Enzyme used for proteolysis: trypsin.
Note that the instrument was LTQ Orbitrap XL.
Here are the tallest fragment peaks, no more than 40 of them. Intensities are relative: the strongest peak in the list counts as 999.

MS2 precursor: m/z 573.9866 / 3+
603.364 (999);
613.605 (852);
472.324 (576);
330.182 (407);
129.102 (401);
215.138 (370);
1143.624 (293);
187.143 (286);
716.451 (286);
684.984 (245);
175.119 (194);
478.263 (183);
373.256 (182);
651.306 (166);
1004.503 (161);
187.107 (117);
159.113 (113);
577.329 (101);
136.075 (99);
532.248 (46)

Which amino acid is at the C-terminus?
Arginine [R].

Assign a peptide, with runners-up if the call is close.
VSYKVPSDQLMVVVR (confidence 99%)

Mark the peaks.
imm(Y) 136.075, a2 159.113, y1 175.119, b2 187.107, internal MVV 330.182, y3 373.256, y4 472.324, b4 478.263, b5 577.329, y5 603.364, y6 716.451, b9 1004.503, y10 1143.624

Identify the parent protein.
ATPase AAA-type core domain-containing protein (PP_0640, Q88Q58), residues 124 to 138.

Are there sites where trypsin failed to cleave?
The chain stayed uncut after K4, which makes 1.

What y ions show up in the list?
y1, y3, y4, y5, y6 and y10.

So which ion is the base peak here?
The peak at m/z 603.364 is assigned to y5, which represents the last 5 residues (MVVVR), charge 1+.